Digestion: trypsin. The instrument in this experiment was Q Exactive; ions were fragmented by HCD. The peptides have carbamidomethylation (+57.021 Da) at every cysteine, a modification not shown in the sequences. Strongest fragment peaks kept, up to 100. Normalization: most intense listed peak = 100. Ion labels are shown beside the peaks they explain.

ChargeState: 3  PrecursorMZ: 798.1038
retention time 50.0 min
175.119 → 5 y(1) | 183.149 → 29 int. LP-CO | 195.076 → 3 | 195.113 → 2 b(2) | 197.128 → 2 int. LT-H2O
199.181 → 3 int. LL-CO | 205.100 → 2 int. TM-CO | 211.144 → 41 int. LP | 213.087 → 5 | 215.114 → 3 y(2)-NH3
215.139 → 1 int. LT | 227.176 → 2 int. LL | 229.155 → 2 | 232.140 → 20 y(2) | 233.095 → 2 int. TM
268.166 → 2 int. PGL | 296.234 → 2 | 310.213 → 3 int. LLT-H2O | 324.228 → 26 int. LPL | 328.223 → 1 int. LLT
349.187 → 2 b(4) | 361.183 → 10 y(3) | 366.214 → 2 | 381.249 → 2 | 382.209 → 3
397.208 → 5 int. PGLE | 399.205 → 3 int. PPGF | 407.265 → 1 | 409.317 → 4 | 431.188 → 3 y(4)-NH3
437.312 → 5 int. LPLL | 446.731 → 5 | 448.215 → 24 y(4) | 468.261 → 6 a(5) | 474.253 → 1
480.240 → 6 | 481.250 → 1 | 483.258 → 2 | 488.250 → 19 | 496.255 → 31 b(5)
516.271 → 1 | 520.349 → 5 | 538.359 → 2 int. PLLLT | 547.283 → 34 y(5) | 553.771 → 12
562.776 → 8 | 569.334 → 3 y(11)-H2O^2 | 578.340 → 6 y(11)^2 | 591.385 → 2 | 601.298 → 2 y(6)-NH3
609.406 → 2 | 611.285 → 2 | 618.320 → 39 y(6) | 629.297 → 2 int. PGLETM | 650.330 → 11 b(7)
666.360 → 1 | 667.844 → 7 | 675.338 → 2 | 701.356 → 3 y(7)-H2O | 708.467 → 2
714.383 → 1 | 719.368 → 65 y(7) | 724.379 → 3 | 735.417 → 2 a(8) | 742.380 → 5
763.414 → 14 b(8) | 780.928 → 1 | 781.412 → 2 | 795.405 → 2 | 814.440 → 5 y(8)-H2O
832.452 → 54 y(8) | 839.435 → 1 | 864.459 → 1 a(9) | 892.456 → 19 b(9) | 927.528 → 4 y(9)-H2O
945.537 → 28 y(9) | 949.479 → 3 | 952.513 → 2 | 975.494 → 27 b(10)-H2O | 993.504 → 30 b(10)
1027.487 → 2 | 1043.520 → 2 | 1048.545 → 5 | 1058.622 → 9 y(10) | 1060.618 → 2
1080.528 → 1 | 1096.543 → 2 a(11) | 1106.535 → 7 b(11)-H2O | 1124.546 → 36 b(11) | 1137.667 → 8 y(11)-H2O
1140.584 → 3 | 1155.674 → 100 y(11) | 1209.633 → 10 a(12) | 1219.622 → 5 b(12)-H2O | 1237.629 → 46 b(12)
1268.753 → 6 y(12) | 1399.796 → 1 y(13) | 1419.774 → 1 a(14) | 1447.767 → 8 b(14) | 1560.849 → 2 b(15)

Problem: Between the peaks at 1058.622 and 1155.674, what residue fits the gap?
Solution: A residue mass of 97.053, that of proline (P), matches the observed gap of 97.052.

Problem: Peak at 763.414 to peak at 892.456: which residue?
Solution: A difference of 129.042 is observed; it matches glutamate (E), residue mass 129.043.

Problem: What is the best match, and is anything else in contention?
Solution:
1) PPPGFPGLETMLPLLLTAVSEGR: 99%

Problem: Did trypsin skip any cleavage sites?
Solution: Zero.

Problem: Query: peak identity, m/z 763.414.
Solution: The peak at m/z 763.414 is b(8): the first 8 residues (PPPGFPGL), charge 1+.

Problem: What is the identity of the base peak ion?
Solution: m/z 1155.674 is due to y(11), that is, the last 11 residues (PLLLTAVSEGR), charge 1+.